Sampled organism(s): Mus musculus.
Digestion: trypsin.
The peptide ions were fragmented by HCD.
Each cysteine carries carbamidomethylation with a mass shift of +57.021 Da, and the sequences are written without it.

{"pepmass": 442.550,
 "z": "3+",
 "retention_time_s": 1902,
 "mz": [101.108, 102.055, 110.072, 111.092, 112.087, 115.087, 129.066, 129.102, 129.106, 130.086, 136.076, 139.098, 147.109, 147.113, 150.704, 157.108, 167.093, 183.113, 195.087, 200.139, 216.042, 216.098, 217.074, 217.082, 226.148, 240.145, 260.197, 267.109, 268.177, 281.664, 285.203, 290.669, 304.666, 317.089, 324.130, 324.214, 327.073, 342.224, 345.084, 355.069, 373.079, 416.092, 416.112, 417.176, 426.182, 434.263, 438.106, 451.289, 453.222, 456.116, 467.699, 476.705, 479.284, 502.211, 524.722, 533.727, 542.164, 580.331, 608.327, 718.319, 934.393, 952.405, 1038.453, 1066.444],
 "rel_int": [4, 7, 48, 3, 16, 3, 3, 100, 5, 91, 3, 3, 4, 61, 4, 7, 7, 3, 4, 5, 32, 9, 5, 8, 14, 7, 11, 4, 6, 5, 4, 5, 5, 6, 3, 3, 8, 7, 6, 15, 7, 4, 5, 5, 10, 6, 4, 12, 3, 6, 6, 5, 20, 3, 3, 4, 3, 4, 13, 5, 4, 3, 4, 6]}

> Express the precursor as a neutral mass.
A neutral mass of 1324.628 Da follows from (m/z − 1.00728) × 3.

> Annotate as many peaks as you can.
129.102,y1-H2O
130.086,y1-NH3
147.113,y1
110.072,imm. H
216.042,imm. Y(ph)
479.284,b4
112.087,imm. R-NH3
355.069,int(EY[+79.9663]-H2O)
608.327,b5
451.289,a4
260.197,y2
426.182,b6++
216.098,int(TN)
327.073,int(Y[+79.9663]T-H2O)
167.093,int(GH-CO)
373.079,int(EY[+79.9663])
102.055,imm. E
240.145,b4++
342.224,b3
268.177,b2-NH3
317.089,int(Y[+79.9663]T-CO)
1066.444,b8
345.084,int(Y[+79.9663]T)
467.699,b7-H2O++
476.705,b7++
304.666,b5++
417.176,b6-H2O++
718.319,y5
101.108,imm. K
580.331,a5
533.727,b8++
285.203,b2
267.109,int(HE)
195.087,int(GH)
1038.453,a8
934.393,b7-H2O
524.722,b8-H2O++
136.076,imm. Y
324.214,b3-H2O
324.130,int(GHE)
952.405,b7

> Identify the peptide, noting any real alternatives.
RKGHEY[+79.9663]TNIK (very high)

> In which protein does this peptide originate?
Tyrosine-protein phosphatase non-receptor type 11 (Ptpn11, P35235), residues 537 to 546.

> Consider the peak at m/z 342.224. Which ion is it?
m/z 342.224, ion b3, the first 3 residues (RKG), charge 1+.

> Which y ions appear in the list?
y1, y2 and y5.

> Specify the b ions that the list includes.
b2, b3, b4, b5, b6, b7 and b8.